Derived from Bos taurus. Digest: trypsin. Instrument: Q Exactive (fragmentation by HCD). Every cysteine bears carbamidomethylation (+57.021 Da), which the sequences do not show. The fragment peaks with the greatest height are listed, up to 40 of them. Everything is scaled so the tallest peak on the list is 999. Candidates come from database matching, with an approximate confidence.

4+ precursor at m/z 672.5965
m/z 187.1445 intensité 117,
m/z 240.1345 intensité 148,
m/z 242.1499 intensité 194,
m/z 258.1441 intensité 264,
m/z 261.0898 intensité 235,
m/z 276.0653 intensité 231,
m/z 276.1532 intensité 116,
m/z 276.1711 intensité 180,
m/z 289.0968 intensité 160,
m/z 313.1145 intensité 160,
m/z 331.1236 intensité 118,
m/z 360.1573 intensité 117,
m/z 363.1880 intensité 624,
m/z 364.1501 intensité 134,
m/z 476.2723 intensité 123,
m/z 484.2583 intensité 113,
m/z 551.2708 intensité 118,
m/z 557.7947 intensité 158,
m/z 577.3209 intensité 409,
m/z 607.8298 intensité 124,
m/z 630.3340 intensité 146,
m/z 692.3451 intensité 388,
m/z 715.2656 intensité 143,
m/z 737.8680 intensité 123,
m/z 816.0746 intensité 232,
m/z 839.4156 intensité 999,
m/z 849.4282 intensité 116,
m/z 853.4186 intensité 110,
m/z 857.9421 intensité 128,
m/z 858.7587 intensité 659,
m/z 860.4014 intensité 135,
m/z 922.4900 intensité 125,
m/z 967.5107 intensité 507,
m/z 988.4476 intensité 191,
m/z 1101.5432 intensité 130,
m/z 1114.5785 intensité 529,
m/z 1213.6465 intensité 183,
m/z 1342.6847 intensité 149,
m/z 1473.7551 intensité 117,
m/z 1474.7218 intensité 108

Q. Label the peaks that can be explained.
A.
m/z 276.15: y2
m/z 363.19: y3
m/z 476.27: y4
m/z 577.32: y5
m/z 692.35: y6
m/z 839.42: y7
m/z 967.51: y8
m/z 484.26: y8++
m/z 1114.58: y9
m/z 557.79: y9++
m/z 1213.65: y10
m/z 1342.68: y11
m/z 857.94: y14++
m/z 816.07: y20+++
m/z 858.76: y22+++
m/z 242.15: b3
m/z 1101.54: b10
m/z 551.27: b10++
m/z 258.14: y2-H2O
m/z 849.43: y14-NH3++
m/z 715.27: b7-NH3
m/z 261.09: internal-ME
m/z 276.07: internal-CD
m/z 276.17: internal-FK
m/z 289.10: internal-GAC
m/z 313.11: internal-DNT-H2O
m/z 331.12: internal-DNT
m/z 360.16: internal-MEV
m/z 364.15: internal-FDT

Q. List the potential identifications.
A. LGACDNTLKQLMEVFKFDTISEK (confidence 98%)

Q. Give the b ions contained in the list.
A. b3 and b10.

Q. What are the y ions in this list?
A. y2, y3, y4, y5, y6, y7, y8, y9, y10, y11, y14, y20 and y22.

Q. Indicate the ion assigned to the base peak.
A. m/z 839.4156: y7, the last 7 residues (FDTISEK), charge 1+.